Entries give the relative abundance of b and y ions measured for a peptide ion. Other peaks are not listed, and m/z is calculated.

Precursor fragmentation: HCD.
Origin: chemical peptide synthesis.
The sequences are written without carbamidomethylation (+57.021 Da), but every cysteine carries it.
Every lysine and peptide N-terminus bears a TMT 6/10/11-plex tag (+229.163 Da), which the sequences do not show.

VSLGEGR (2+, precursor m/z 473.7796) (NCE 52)
175.119 [100] "y1"; 232.140 [88] "y2"; 329.239 [64] "b1"; 416.271 [92] "b2"; 418.204 [6] "y4"; 529.355 [20] "b3"; 531.289 [7] "y5"; 586.376 [21] "b4"; 618.321 [9] "y6"

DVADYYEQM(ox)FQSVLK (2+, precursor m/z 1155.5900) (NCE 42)
345.197 [87] "b1"; 376.276 [47] "y1"; 444.266 [32] "b2"; 489.360 [28] "y2"; 515.303 [21] "b3"; 588.428 [10] "y3"; 630.330 [100] "b4"; 675.460 [11] "y4"; 793.393 [26] "b5"; 803.519 [3] "y5";
950.587 [3] "y6"; 956.456 [11] "b6"; 1085.499 [10] "b7"; 1213.557 [5] "b8"

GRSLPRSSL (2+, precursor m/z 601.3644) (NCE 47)
132.102 [47] "y1"; 219.134 [53] "y2"; 287.192 [28] "b1"; 322.208 [22] "b4 2+"; 370.734 [12] "b5 2+"; 443.293 [44] "b2"; 448.785 [66] "b6 2+"; 462.267 [9] "y4"; 492.301 [22] "b7 2+"; 530.325 [41] "b3";
535.817 [78] "b8 2+"; 559.320 [100] "y5"; 643.409 [19] "b4"; 672.404 [28] "y6"; 740.462 [34] "b5"; 759.436 [53] "y7"

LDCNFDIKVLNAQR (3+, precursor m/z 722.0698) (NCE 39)
175.119 [97] "y1"; 303.178 [11] "y2"; 343.254 [42] "b1"; 374.215 [17] "y3"; 458.281 [78] "b2"; 488.258 [19] "y4"; 529.338 [11] "y7 2+"; 585.880 [100] "y8 2+"; 601.342 [22] "y5"; 618.312 [14] "b3";
643.393 [6] "y9 2+"; 700.410 [19] "y6"; 732.355 [25] "b4"; 732.900 [31] "b8 2+"; 773.949 [3] "y11 2+"; 782.434 [14] "b9 2+"; 838.976 [6] "b10 2+"; 853.964 [11] "y12 2+"; 879.423 [6] "b5"; 895.997 [11] "b11 2+";
911.478 [6] "y13 2+"; 994.450 [44] "b6"; 1057.668 [6] "y7"; 1107.534 [6] "b7"; 1170.752 [3] "y8"

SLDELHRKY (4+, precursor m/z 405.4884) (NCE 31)
182.081 [2] "y1"; 278.171 [9] "y4 3+"; 315.866 [6] "y5 3+"; 317.202 [46] "b1"; 348.224 [14] "y3 2+"; 397.222 [2] "y7 3+"; 416.753 [100] "y4 2+"; 430.286 [37] "b2"; 473.295 [53] "y5 2+"; 537.817 [40] "y6 2+";
539.339 [13] "y2"; 545.313 [77] "b3"; 595.330 [34] "y7 2+"; 651.872 [2] "y8 2+"; 674.356 [40] "b4"; 787.440 [4] "b5"

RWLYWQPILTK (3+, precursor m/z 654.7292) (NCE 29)
343.221 [1] "b3 2+"; 376.276 [12] "y1"; 386.271 [2] "b1"; 400.776 [31] "y5 2+"; 424.753 [4] "b4 2+"; 477.323 [34] "y2"; 517.792 [11] "b5 2+"; 581.822 [100] "b6 2+"; 590.407 [48] "y3"; 630.348 [16] "b7 2+";
685.435 [2] "b3"; 686.890 [24] "b8 2+"; 703.492 [10] "y4"; 743.432 [8] "b9 2+"; 793.956 [1] "b10 2+"; 800.544 [51] "y5"; 848.498 [2] "b4"; 928.603 [1] "y6"; 1034.577 [4] "b5"; 1162.636 [8] "b6"